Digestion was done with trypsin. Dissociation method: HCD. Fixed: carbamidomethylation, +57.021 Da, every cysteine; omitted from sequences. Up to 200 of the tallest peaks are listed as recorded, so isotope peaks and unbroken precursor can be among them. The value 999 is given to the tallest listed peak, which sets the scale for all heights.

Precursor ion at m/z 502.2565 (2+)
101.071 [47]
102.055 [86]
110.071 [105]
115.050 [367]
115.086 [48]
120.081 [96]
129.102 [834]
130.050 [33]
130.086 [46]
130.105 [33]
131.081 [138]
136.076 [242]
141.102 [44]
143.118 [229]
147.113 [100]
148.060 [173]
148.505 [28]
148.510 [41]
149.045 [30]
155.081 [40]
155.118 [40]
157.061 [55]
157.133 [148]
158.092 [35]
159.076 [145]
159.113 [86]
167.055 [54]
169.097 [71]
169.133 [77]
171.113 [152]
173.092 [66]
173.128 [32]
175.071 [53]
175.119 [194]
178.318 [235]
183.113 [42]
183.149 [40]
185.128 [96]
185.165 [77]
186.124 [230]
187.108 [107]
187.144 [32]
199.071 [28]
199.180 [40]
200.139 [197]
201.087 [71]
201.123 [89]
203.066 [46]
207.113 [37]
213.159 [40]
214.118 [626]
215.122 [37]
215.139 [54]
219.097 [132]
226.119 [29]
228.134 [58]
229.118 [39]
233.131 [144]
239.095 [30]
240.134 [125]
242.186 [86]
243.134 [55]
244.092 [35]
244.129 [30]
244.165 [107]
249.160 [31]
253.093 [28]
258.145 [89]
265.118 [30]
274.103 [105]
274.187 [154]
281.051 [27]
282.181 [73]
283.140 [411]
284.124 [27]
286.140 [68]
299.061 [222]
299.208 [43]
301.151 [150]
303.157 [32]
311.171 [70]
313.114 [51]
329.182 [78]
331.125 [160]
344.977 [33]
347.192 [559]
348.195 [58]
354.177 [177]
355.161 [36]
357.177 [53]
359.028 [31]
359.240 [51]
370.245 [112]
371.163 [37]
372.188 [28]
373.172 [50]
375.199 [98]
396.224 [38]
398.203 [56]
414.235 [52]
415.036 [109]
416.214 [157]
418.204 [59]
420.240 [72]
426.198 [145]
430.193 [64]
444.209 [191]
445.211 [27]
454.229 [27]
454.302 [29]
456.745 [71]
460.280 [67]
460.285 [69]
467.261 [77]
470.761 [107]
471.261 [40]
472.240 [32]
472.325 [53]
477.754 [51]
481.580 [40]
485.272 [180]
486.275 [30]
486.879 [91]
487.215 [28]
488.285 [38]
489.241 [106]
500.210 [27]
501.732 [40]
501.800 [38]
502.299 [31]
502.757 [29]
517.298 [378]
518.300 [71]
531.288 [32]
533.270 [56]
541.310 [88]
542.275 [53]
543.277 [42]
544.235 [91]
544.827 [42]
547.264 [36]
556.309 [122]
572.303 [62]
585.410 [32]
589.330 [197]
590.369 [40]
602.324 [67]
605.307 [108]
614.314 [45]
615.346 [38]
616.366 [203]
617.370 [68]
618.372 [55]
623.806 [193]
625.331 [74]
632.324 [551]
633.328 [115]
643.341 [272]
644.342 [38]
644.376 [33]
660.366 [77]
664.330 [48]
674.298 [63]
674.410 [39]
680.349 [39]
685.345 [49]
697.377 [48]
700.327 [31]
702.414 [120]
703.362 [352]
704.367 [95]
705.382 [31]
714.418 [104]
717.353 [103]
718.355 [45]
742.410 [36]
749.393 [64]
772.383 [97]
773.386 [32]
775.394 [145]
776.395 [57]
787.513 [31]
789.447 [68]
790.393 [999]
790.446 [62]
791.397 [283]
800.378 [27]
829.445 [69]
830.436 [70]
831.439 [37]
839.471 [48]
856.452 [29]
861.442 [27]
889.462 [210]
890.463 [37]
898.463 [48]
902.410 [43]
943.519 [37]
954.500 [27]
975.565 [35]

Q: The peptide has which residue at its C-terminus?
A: That is glutamate (E).

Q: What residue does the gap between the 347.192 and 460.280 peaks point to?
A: Observed difference: 113.088. Matching residue: leucine or isoleucine (L/I). Residue mass: 113.084.

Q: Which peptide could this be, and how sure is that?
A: (carb)-AVSADGLKAE (0.90)

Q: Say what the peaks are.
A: immonium E = 102.055, b1 = 115.050, y1-H2O = 130.050, y1 = 148.060, a2 = 186.124, y2-H2O = 201.087, b2 = 214.118, b2 M+1 = 215.122, y2 = 219.097, internal-VSA-H2O = 240.134, internal-ADG = 244.092, internal-VSA = 258.145, internal-SAD = 274.103, b3-H2O = 283.140, internal-DGL = 286.140, internal-GLK = 299.208, b3 = 301.151, y3-H2O = 329.182, internal-SADG = 331.125, y3 = 347.192, y3 M+1 = 348.195, b4-H2O = 354.177, internal-ADGL = 357.177, internal-GLKA = 370.245, b4 = 372.188, internal-VSAD = 373.172, internal-DGLK = 414.235, y4 = 460.280, b5 = 487.215, y5 = 517.298, y5 M+1 = 518.300, b6 = 544.235, y6-H2O = 614.314, y6 = 632.324, y6 M+1 = 633.328, y7-H2O = 685.345, y7 = 703.362, y7 M+1 = 704.367, y8-H2O = 772.383, y8-H2O M+1 = 773.386, y8 = 790.393, y8 M+1 = 791.397, b9 = 856.452, y9 = 889.462, y9 M+1 = 890.463

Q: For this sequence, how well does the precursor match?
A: The calculated m/z is 502.2564, so the error is +0.3 ppm.

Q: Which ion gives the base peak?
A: Peak m/z 790.393 -> y8: the last 8 residues (SADGLKAE), charge 1+.